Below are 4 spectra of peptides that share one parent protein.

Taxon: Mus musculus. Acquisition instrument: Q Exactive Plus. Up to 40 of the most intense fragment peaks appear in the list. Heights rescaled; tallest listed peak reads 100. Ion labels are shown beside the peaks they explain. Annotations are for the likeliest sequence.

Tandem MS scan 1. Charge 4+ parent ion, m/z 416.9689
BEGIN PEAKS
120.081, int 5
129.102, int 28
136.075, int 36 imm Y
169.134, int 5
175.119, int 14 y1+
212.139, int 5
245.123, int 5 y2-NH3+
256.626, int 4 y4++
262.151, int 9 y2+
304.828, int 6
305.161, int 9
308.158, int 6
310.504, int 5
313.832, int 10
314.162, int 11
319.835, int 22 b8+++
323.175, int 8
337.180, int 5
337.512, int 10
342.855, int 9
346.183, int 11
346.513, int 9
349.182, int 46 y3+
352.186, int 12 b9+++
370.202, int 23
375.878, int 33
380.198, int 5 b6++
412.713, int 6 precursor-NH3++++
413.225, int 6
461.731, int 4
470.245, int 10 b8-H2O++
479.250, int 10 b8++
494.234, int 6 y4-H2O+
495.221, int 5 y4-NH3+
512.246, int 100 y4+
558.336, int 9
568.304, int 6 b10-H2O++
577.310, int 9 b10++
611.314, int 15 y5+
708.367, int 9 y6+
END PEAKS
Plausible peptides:
- KC(cam)RGEKTPPVYSSR (0.99)

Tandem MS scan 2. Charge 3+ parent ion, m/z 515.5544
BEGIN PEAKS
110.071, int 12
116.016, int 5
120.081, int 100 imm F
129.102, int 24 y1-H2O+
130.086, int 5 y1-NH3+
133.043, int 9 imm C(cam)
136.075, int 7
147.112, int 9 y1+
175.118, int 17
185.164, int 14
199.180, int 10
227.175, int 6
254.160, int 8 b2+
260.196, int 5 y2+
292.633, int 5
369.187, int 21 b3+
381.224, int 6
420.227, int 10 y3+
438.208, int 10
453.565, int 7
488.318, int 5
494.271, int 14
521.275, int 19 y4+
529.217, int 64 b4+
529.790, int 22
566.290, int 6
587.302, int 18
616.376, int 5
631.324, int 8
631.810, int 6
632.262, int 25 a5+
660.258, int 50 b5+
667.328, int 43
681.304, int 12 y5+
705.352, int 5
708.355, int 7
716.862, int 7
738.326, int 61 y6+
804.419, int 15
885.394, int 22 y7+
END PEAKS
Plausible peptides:
- RPDC(cam)MFGC(cam)TC(cam)LK (0.99)

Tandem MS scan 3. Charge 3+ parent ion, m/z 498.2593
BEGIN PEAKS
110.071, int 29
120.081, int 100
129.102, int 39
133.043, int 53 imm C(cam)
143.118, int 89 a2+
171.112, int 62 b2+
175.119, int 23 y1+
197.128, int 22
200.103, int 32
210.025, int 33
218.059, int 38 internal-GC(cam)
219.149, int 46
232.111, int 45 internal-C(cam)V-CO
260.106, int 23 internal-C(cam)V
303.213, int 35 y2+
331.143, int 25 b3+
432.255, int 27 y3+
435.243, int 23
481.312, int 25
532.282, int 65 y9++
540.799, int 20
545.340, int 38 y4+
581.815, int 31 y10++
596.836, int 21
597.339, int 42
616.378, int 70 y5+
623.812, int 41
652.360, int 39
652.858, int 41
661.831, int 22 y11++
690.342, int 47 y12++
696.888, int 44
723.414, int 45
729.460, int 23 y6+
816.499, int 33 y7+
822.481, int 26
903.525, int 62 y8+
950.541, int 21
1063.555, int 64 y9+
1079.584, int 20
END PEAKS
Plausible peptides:
- LGC(cam)VC(cam)SSLALEKR (0.99)

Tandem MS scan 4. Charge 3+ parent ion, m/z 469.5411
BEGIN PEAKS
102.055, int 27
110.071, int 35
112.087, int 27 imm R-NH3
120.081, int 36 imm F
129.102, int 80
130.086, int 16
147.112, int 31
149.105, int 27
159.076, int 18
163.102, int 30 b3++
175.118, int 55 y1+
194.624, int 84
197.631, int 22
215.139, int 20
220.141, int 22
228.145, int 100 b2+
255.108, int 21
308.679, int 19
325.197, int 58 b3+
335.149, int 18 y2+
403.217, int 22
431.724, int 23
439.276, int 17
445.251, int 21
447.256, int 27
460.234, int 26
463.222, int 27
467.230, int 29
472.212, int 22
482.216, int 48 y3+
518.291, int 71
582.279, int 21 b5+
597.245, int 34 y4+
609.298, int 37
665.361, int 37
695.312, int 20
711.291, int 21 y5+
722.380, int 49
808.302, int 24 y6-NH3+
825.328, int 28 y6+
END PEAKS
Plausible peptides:
- RAPPC(cam)NNDFC(cam)R (0.99)

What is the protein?
MAX gene-associated protein (Mga, A2AWL7).